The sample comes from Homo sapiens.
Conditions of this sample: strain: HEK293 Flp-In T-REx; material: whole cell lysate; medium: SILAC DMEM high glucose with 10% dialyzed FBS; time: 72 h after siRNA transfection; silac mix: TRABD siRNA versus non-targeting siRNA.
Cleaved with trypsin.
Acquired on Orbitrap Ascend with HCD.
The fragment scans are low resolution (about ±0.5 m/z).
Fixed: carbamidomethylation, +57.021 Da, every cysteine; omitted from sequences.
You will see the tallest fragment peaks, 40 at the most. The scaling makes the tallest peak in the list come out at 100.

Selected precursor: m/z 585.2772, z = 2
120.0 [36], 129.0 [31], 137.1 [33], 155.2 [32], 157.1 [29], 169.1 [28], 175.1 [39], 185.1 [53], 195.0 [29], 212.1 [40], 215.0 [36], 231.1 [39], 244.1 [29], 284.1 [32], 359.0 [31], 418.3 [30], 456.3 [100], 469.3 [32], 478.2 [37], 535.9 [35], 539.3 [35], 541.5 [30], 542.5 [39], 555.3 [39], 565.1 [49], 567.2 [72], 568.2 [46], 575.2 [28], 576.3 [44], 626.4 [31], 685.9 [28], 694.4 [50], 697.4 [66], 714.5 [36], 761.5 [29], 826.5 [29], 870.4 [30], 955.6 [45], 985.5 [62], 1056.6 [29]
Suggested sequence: VDTCHTPFGK(+8)
Assignment confidence: confident, 99%
Alternative assignments: n/a
Formula: C44[13C]6H76N12[15N]2O16S | Theoretical neutral mass: 1168.5426 Da | Matched intensity: 33% | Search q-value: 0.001 | Order not shown by the fragments: T3-C4, H5-T6, P7-F8
Fragment matches:
120.0 [36] [immonium F], 129.0 [31] [n/a], 137.1 [33] [y1-H2O+], 155.2 [32] [y1+], 157.1 [29] [n/a], 169.1 [28] [n/a], 175.1 [39] [n/a], 185.1 [53] [n/a], 195.0 [29] [y2-NH3+], 212.1 [40] [y2+], 215.0 [36] [b2+], 231.1 [39] [n/a], 244.1 [29] [n/a], 284.1 [32] [n/a], 359.0 [31] [n/a], 418.3 [30] [n/a], 456.3 [100] [y4+], 469.3 [32] [n/a], 478.2 [37] [y8++], 535.9 [35] [y9++], 539.3 [35] [n/a], 541.5 [30] [n/a], 542.5 [39] [n/a], 555.3 [39] [n/a], 565.1 [49] [n/a], 567.2 [72] [n/a], 568.2 [46] [n/a], 575.2 [28] [n/a], 576.3 [44] [precursor-H2O++], 626.4 [31] [n/a], 685.9 [28] [n/a], 694.4 [50] [y6+], 697.4 [66] [n/a], 714.5 [36] [n/a], 761.5 [29] [n/a], 826.5 [29] [n/a], 870.4 [30] [n/a], 955.6 [45] [y8+], 985.5 [62] [n/a], 1056.6 [29] [n/a]